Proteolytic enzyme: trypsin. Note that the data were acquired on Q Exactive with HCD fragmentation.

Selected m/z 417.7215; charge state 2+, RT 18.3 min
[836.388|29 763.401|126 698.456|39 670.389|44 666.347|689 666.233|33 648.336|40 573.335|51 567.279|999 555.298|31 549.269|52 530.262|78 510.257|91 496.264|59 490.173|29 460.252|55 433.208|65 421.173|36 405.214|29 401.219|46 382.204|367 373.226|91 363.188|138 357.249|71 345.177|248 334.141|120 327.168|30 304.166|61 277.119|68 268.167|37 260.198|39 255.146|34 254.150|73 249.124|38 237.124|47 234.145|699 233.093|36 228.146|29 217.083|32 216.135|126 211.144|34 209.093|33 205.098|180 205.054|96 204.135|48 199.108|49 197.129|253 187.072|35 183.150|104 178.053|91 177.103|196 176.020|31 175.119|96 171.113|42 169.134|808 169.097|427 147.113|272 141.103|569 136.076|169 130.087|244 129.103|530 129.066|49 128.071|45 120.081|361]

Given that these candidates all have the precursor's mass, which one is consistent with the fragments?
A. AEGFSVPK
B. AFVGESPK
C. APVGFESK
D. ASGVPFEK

Candidate C: APVGFESK. Ion types: b and y; matched: 3 for A, 3 for B, 10 for C and 3 for D.

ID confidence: very high
Fragment assignments: 120.081 imm F, 129.103 y1-H2O+, 130.087 y1-NH3+, 141.103 a2+, 147.113 y1+, 169.097 b2+, 169.134 PV-CO internal, 177.103 GF-CO internal, 197.129 PV internal, 205.098 GF internal, 216.135 y2-H2O+, 217.083 ES internal, 234.145 y2+, 249.124 FE-CO internal, 254.150 PVG internal, 268.167 b3+, 277.119 FE internal, 304.166 VGF internal, 334.141 GFE internal, 345.177 y3-H2O+, 363.188 y3+, 382.204 y7++, 401.219 PVGF internal, 421.173 GFES internal, 433.208 VGFE internal, 510.257 y4+, 530.262 PVGFE internal, 549.269 y5-H2O+, 567.279 y5+, 648.336 y6-H2O+, 666.347 y6+, 763.401 y7+